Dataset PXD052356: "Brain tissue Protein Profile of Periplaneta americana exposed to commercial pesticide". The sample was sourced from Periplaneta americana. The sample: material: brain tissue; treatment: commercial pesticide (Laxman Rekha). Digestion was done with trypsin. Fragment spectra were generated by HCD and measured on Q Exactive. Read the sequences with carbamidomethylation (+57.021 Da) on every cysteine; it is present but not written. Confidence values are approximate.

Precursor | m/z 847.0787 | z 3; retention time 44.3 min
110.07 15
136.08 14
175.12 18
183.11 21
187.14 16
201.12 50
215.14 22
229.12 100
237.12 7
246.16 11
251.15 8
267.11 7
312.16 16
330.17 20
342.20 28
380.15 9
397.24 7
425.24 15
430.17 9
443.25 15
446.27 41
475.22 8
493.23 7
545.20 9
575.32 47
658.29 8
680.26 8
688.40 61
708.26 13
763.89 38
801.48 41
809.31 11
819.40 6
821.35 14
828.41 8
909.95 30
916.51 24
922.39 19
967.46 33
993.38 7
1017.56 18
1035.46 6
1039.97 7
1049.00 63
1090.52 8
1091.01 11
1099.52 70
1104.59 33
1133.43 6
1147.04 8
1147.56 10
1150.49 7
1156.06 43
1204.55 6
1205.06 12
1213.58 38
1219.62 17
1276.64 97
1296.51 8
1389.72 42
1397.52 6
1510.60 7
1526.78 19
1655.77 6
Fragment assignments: 229.12 -> b2; 1276.64 -> y12; 1099.52 -> y19^2; 1049.00 -> y18^2; 688.40 -> y6; 201.12 -> a2; 575.32 -> y5; 1156.06 -> y20^2; 1389.72 -> y13; 446.27 -> y4; 801.48 -> y7; 1213.58 -> y21^2; 763.89 -> y14^2; 967.46 -> y17^2; 1104.59 -> y10; 909.95 -> y16^2; 342.20 -> b3; 916.51 -> y8; 215.14 -> int LT; 330.17 -> int DLT; 1526.78 -> y14; 1017.56 -> y9; 175.12 -> y1; 1219.62 -> y11; 312.16 -> int DLT-18; 187.14 -> int LT-28; 443.25 -> b4; 110.07 -> imm. H; 425.24 -> b4-18; 136.08 -> imm. Y; 1205.06 -> y21-17^2; 246.16 -> y2; 380.15 -> int TYD; 430.17 -> int YEH; 545.20 -> int DYEH; 828.41 -> y15^2; 251.15 -> int HL; 267.11 -> int EH; 493.23 -> int DLTY; 819.40 -> y15-18^2
Proposed peptides: {"IDLTYDYEHLGDSTDILESLAR": "confident, 99%"}
Calculated mass: 2538.2126 Da
Precursor error: +0.7 ppm
Share of listed intensity explained: 84%
Protein: NADH-ubiquinone oxidoreductase 75 kDa subunit, mitochondrial (NDUFS1_1, A0ABQ8TC02)
Location: 440-461
Stretches of unproven order: S19-L20